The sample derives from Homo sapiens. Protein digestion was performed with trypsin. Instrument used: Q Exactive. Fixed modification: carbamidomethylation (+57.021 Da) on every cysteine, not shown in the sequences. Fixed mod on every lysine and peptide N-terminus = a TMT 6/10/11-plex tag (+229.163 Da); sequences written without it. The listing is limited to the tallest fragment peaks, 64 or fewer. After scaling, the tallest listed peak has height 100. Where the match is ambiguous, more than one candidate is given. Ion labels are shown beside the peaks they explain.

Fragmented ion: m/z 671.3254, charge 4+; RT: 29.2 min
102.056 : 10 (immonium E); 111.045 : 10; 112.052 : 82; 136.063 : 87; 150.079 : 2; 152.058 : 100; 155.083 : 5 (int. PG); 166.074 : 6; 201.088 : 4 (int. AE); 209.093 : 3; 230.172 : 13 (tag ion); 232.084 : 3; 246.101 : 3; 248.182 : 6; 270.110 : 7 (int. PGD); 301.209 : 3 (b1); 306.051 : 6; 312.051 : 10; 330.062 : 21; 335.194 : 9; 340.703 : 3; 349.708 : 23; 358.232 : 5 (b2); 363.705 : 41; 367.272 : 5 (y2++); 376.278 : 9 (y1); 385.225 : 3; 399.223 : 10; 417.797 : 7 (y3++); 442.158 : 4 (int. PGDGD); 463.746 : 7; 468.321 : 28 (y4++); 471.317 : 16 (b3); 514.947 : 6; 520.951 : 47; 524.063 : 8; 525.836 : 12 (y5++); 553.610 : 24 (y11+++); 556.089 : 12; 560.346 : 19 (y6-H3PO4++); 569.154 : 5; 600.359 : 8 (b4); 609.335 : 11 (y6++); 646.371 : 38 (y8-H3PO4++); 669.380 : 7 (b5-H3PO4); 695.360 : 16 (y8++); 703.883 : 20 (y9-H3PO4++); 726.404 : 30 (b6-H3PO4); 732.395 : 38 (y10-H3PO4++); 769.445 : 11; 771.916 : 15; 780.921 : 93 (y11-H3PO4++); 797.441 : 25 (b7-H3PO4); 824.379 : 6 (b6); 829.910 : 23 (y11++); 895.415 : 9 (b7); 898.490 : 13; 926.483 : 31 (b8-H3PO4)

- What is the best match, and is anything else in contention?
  {"AGLES[Phospho]GAEPGDGDS[Phospho]DTTKK": 0.99}

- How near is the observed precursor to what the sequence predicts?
  Calculation gives m/z 671.3183, hence an error of +10.5 ppm.

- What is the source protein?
  H/ACA ribonucleoprotein complex subunit DKC1 (DKC1, O60832), residues 481 to 499.

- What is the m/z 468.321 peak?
  m/z 468.321 is identified as y4++, representing the last 4 residues (TTKK), charge 2+.

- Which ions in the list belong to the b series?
  b1, b2, b3, b4, b6 and b7.